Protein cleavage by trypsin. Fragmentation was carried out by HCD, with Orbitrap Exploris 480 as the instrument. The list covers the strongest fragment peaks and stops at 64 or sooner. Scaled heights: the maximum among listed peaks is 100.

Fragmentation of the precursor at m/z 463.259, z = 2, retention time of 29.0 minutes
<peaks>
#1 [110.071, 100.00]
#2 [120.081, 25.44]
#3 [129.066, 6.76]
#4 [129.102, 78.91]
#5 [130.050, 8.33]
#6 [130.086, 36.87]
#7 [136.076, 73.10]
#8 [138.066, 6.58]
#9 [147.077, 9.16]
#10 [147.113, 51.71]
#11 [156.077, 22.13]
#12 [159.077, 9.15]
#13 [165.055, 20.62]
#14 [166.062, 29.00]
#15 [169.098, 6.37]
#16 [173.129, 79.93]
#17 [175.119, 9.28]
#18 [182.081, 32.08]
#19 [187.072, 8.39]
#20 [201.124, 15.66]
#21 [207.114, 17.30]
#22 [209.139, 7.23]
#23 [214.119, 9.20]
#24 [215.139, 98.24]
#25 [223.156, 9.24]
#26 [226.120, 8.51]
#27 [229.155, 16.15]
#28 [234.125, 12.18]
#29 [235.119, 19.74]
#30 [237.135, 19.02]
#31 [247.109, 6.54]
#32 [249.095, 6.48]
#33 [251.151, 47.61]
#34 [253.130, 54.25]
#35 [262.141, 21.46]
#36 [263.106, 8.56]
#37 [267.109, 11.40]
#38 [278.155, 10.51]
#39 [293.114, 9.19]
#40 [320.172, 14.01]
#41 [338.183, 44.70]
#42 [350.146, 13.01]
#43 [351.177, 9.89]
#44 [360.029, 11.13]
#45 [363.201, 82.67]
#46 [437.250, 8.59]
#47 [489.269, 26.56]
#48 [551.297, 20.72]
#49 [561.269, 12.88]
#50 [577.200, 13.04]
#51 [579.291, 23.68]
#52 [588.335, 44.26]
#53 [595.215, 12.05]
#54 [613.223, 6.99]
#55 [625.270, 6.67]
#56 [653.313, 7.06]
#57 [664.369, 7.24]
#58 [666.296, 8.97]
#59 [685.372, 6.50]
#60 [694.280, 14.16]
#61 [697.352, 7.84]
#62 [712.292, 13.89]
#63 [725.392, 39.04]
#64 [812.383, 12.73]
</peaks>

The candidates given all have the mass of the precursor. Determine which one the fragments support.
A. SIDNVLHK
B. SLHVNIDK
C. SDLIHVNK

It is B, SLHVNIDK. Matched b and y ions per candidate: 4 for A, 11 for B and 1 for C.

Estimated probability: 99%
Fragment ions: 147.113 y1, 262.141 y2, 489.269 y4, 588.335 y5, 725.392 y6, 363.201 y6++, 201.124 b2, 338.183 b3, 437.250 b4, 551.297 b5, 664.369 b6, 129.102 y1-H2O, 130.086 y1-NH3, 320.172 b3-H2O, 173.129 a2, 351.177 internal-HVN, 110.071 immonium H